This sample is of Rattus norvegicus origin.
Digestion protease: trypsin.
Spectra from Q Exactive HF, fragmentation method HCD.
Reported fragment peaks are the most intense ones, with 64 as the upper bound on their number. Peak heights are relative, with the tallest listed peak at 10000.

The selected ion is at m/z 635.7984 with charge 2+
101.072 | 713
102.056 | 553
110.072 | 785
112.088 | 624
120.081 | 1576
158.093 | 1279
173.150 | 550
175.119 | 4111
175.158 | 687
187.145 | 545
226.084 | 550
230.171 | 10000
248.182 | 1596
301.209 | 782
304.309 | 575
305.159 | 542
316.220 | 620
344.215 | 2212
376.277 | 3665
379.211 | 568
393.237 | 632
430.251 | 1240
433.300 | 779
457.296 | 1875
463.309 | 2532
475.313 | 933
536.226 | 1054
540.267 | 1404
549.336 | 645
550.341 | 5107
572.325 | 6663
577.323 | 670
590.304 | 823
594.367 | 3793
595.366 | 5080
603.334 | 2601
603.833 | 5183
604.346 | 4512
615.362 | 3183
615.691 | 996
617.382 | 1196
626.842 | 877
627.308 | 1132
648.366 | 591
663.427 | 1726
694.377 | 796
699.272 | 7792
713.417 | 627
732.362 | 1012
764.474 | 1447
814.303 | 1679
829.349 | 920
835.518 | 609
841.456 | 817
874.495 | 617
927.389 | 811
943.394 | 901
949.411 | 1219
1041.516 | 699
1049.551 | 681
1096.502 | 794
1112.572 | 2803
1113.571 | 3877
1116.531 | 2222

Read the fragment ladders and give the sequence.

The precursor is at m/z 635.7984, its charge is 2+, and its neutral mass is 1269.582 Da.

Starting from water plus a proton (19.018), the y series reads from the C-terminus:
y1 175.119: +156.101 = R
y3 379.211: +204.092 = perhaps F + G (order unknown)
y5 699.272: +320.061 = possibly C(+57.02) + C(+57.02)
y6 814.303: +115.031 = possibly D
y7 927.389: +113.086 = L/I
Remaining mass between the last y ion and MH+: 343.20 = N with the terminal +229.16

Stepping through the b ions from the N-terminus, beginning from a proton (1.007):
b1 344.215: +343.208 = N with the terminal +229.16
b2 457.296: +113.081 = L/I
b3 572.325: +115.029 = possibly D
b4 732.362: +160.037 = C(+57.02)
b6 949.411: +217.049 = perhaps C(+57.02) + G (order unknown)
End of the b ladder to MH+ - H2O: 303.17 = perhaps F + R (order unknown)

Across the two ladders, b 732.362 to the complement of y 379.211: 160.02 = C(+57.02)
Across the two ladders, b 949.411 to the complement of y 379.211: 57.03 = G
Across the two ladders, b 949.411 to the complement of y 175.119: 147.07 = F

These singly charged ions give only part of the sequence: [TMT6plex]-NL<gap 115.029>C[Carbamidomethyl]C[Carbamidomethyl]GFR. Each L may be isoleucine.

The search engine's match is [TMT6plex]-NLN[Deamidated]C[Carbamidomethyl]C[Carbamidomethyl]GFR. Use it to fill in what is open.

Gap 115.029 -> N[Deamidated] (115.027)
Whole peptide: calculated 1269.580 Da, measured 1269.582.

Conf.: 0.99
Peak labels:
230.171 intact tag
699.272 y5
572.325 b3
175.119 y1
344.215 b1
457.296 b2
814.303 y6
120.081 imm F
158.093 y1-NH3
949.411 b6
732.362 b4
927.389 y7
112.088 imm R-NH3
316.220 a1
379.211 y3
305.159 y2-NH3